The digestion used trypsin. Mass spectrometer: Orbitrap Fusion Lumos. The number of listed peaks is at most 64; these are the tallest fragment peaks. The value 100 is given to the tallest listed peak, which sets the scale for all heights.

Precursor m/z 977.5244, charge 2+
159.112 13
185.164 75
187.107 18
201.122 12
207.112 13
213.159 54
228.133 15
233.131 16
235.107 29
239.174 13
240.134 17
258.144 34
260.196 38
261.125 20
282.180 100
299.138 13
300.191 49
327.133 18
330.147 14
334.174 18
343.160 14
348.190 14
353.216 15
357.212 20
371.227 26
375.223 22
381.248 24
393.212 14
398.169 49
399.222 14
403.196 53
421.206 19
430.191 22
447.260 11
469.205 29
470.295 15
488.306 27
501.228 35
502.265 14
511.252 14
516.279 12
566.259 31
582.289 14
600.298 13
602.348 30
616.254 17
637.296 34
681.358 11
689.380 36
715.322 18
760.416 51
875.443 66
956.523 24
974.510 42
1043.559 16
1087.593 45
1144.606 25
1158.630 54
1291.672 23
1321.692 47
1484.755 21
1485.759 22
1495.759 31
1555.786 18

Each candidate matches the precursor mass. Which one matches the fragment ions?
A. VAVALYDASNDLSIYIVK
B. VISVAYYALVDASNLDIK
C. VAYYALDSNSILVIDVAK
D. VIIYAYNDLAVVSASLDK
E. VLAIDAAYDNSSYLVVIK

Result: B, VISVAYYALVDASNLDIK. Matched b and y ions: 0 for A, 16 for B, 2 for C, 2 for D and 2 for E.

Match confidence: 0.99
Annotated peaks: 159.112 SV-CO internal; 185.164 a2; 187.107 SV internal; 201.122 IS internal; 207.112 AY-CO internal; 213.159 b2; 228.133 NL internal; 235.107 AY internal; 240.134 SVA-H2O internal; 258.144 SVA internal; 260.196 y2; 282.180 b3-H2O; 299.138 YY-CO internal; 300.191 b3; 327.133 YY internal; 334.174 VAY internal; 343.160 NLD internal; 348.190 YAL internal; 357.212 y3-H2O; 371.227 ISVA internal; 375.223 y3; 381.248 b4-H2O; 398.169 AYY internal; 399.222 ALVD internal; 421.206 SVAY internal; 430.191 SNLD internal; 447.260 YALV internal; 469.205 AYYA internal; 470.295 b5; 488.306 y4; 511.252 YYAL internal; 602.348 y5; 689.380 y6; 760.416 y7; 875.443 y8; 974.510 y9; 1087.593 y10; 1158.630 y11; 1321.692 y12; 1484.755 y13; 1485.759 y13 iso1; 1555.786 y14
Likely co-fragmented peptide: M[Oxidation]LSIGFFTSPSQAVIWR (2+), giving 261.125 b2; 956.523 y8; 1043.559 y9; 1144.606 y10; 1291.672 y11; 1495.759 y13